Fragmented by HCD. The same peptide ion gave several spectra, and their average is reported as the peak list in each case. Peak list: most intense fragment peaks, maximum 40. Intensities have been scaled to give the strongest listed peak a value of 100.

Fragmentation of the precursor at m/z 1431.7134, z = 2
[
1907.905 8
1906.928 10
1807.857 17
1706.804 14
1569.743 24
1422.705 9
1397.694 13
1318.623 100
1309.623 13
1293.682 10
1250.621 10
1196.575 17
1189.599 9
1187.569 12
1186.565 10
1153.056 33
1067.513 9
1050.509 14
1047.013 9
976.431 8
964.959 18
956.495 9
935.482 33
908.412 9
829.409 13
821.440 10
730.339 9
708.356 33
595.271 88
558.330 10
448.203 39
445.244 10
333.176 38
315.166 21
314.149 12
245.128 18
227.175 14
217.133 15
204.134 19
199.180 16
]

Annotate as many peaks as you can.
204.13 y2, 333.18 y3, 448.20 y4, 595.27 y5, 708.36 y6, 821.44 y7, 935.48 y8, 1050.51 y9, 1250.62 y11, 1397.69 y12, 1569.74 y14, 1706.80 y15, 1807.86 y16, 1906.93 y17, 1047.01 y19++, 1153.06 y21++, 1196.58 y22++, 1318.62 y24++, 227.18 b2, 558.33 b5, 1293.68 b12, 315.17 y3-H2O, 1187.57 y22-H2O++, 1309.62 y24-H2O++, 199.18 a2, 1422.71 prec-H2O++, 217.13 internal-PF-CO, 245.13 internal-PF, 445.24 internal-LPFS, 1907.91 y17 M+1

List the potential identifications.
LLPFSPDSVVTHGDFSLDNLIFDEGK (firm, 99%)

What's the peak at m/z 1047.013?
The ion y19++ gives the peak at m/z 1047.013; it corresponds to the last 19 residues (SVVTHGDFSLDNLIFDEGK), charge 2+.

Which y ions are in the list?
y2, y3, y4, y5, y6, y7, y8, y9, y11, y12, y14, y15, y16, y17, y19, y21, y22 and y24.

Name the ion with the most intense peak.
At m/z 1318.623 the ion is y24++, which denotes the last 24 residues (PFSPDSVVTHGDFSLDNLIFDEGK), charge 2+.